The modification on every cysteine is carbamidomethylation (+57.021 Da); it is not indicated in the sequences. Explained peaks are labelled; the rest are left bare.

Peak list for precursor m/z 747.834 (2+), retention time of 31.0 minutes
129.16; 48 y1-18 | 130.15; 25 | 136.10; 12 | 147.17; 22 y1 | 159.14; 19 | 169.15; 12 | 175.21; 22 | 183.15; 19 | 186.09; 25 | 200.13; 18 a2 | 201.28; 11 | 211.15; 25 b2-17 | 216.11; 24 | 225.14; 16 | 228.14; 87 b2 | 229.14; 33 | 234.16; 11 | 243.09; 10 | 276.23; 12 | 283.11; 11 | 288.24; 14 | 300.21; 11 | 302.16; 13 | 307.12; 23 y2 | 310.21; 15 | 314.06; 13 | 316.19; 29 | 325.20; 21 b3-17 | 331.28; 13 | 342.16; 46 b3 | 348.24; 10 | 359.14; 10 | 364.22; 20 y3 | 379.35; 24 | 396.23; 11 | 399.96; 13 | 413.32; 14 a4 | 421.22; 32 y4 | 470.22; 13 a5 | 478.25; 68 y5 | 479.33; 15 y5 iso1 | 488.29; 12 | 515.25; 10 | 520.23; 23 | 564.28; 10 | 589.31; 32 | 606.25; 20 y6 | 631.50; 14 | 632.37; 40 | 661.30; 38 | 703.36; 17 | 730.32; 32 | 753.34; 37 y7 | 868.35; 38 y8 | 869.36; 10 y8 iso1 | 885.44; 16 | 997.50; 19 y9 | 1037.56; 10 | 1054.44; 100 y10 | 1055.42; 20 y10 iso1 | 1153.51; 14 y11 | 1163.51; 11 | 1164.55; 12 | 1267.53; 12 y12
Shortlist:
  LNNVGEDFQGGGCK, confident, 99%
Mods: only the fixed ones; Elemental formula: C61H95N19O23S; Matched intensity: 50%; Cleavages seen: 12 of 13; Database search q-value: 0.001; Organism: Homo sapiens

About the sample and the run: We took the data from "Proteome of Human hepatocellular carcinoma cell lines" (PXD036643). The analysed material came from Homo sapiens. Conditions of this sample: run type: fraction series; strain: HCCLM3; material: cultured cells; health: hepatocellular carcinoma; medium: DMEM with 10% fetal bovine serum; extract: whole-cell lysate tryptic peptides, high-pH reversed-phase fractionated; fraction: 2. The protease used was trypsin. Data were collected with HCD fragmentation on Q Exactive HF. Low-resolution MS/MS; allow 0.5 m/z on fragment masses.